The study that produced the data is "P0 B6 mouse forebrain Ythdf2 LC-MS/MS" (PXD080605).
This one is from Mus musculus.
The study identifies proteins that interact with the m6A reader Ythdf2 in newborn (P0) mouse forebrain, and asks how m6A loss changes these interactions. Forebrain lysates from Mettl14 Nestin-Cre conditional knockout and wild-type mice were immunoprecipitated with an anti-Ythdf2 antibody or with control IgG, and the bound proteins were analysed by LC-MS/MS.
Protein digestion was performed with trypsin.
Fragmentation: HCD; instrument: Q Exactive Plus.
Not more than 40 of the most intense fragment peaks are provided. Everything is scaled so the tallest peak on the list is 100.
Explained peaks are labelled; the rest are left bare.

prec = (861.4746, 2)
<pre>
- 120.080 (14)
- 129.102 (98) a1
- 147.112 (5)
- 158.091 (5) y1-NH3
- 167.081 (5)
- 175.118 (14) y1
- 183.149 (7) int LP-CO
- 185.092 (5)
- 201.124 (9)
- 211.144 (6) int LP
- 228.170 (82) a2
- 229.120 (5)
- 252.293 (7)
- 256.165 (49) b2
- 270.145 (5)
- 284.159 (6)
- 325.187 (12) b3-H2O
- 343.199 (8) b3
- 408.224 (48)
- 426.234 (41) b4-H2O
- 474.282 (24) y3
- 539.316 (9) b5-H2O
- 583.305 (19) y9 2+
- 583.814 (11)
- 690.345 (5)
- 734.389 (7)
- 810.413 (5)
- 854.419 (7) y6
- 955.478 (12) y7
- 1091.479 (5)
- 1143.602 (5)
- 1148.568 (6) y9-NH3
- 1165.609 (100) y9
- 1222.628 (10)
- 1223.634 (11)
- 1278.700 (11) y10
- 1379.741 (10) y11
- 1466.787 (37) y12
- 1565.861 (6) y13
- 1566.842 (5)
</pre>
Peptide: (cam)-VVSTLPITHQDWLR
Probability correct: 0.80
Also possible: none close
Measured neutral mass: 1720.935 Da